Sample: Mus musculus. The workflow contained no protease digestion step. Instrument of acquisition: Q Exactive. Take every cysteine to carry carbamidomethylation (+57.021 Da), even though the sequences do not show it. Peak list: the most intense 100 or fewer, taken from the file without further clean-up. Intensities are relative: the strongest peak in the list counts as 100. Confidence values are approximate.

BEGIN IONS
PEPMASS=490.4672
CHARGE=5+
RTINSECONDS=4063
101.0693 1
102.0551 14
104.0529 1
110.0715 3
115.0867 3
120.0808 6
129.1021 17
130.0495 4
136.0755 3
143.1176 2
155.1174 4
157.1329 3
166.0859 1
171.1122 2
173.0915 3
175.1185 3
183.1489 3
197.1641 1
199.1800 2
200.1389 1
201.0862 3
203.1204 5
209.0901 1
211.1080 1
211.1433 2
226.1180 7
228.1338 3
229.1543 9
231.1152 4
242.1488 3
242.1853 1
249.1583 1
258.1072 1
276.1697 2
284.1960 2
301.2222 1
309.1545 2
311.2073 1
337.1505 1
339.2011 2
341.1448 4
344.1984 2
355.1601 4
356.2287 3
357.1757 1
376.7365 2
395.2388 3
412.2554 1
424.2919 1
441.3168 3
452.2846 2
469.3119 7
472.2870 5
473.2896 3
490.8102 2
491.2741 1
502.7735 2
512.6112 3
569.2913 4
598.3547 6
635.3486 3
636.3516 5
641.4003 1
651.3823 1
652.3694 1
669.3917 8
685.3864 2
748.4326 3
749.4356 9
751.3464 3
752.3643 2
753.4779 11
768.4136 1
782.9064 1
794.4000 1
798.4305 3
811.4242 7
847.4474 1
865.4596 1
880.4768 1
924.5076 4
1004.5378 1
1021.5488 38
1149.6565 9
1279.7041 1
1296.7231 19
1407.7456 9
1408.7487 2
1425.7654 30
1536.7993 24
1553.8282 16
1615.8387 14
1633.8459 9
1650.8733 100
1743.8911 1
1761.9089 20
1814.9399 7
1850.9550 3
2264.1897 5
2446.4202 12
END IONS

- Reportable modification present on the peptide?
  No, nothing to report.

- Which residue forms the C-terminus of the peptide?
  That is arginine (R).

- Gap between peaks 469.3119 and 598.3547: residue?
  Here the gap is 129.0428, a match for glutamate (E) with its residue mass of 129.0426.

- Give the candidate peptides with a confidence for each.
  KINLEAEPQEFKPIGTAHNRR
Estimated confidence: secure, 99%

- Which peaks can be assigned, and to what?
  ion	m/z
imm. Q	101.07
imm. E	102.06
imm. H	110.07
imm. F	120.08
internal IG-CO	143.12
internal IG	171.11
internal TA	173.09
y1	175.12
internal PI-CO	183.15
internal IN-CO	200.14
internal EA	201.09
internal PI	211.14
internal PQ	226.12
internal IN	228.13
b2	242.19
internal QE	258.11
internal FK	276.17
internal EPQ-H2O	337.15
b3-NH3	339.20
internal EPQ	355.16
b3	356.23
internal NLE	357.18
a4	441.32
b4-NH3	452.28
b4	469.31
y9-NH3++	502.77
b5	598.35
a6	641.40
b6-H2O	651.38
b6-NH3	652.37
b6	669.39
y13-H2O++	768.41
y7-NH3	794.40
b7	798.43
y7	811.42
y8	924.51
y9-NH3	1004.54
y10	1149.66
y11-NH3	1279.70
y11	1296.72
y12-H2O	1407.75
y12-H2O M+1	1408.75
y12	1425.77
y13-NH3	1536.80
y13	1553.83
y14-NH3	1633.85
y14	1650.87
y15-H2O	1761.91
y16	1850.96

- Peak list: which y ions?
  y1, y7, y8, y10, y11, y12, y13, y14 and y16.

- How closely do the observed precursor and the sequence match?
  Calc. m/z 490.4679, error -1.5 ppm.